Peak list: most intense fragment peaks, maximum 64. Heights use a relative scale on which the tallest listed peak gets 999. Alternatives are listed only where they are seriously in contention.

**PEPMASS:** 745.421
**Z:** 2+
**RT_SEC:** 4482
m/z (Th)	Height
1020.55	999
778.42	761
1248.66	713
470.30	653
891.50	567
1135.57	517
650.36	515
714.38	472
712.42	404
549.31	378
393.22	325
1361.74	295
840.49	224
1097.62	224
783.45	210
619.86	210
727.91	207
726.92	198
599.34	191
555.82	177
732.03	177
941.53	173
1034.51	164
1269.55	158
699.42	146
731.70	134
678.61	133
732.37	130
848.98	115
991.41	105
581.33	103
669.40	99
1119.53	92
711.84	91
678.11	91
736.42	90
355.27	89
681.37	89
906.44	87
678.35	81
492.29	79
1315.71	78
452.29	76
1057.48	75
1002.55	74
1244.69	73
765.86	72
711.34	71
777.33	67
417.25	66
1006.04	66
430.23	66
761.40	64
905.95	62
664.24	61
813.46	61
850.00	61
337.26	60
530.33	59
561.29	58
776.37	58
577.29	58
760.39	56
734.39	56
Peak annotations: 337.26 (b3-H2O), 355.27 (b3), 393.22 (y3), 452.29 (b4-H2O), 470.30 (b4), 492.29 (y4), 549.31 (y5), 581.33 (b5-H2O), 599.34 (b5), 650.36 (y6), 681.37 (y12^2), 712.42 (b6), 736.42 (p-H2O^2), 761.40 (y7-NH3), 778.42 (y7), 840.49 (b7), 891.50 (y8), 941.53 (b8), 1020.55 (y9), 1097.62 (b10), 1135.57 (y10), 1244.69 (b11), 1248.66 (y11), 1361.74 (y12)
Sequence: KILDEIQTGVFAR
Confidence: very strong, 99%
Other possibilities: none
Modified residues: none | Bonds covered: 11 of 12 | Measured neutral mass: 1488.827 Da | Residues whose order the peaks leave open: A12-R13

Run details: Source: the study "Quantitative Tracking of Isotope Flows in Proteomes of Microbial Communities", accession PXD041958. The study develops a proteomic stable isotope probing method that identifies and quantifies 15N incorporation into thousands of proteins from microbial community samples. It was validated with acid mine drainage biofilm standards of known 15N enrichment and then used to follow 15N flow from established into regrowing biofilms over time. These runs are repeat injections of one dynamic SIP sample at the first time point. Sample details: organism: acid mine drainage microbial community; material: biofilm; time: time point 0; setting: laboratory bioreactor, 40 °C, aerobic. Peptides were produced with trypsin as the protease. Instrument used: LTQ Orbitrap Velos. Fragmentation used: CID.